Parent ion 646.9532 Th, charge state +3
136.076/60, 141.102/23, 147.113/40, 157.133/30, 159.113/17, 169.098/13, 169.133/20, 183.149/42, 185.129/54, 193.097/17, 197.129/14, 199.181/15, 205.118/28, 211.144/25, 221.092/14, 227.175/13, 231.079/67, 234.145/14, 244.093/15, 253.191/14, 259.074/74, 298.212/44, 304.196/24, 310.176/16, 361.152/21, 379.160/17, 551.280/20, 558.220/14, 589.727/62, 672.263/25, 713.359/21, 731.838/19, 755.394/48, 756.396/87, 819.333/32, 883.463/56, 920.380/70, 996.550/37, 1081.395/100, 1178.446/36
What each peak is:
ion	m/z
y1 +K	147.113
y12++	731.838
b2 +AP	169.098
a2	141.102
Candidate peptides:
#1 APC[Carboxymethyl]FPVESKEEEQMEK (confidence 0.60)
#2 something unlisted (confidence 0.40)
Precursor neutral mass: 1937.838 Da
Probably co-isolated: LPC[Carboxymethyl]TFNSC[Carboxymethyl]YK [z=2] - b2 211.144, y2 310.176, y4 558.220, y5 672.263, y6 819.333, y7 920.380, y8 1081.395, y9 1178.446

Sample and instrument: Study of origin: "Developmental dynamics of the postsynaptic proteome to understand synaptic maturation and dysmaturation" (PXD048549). Species in the dataset: Callithrix jacchus and Mus musculus. Sample details: health: normal; time: adult; extract: postsynaptic density fraction. The digesting enzyme was trypsin. MS2 spectra: HCD, acquired on Q Exactive HF-X.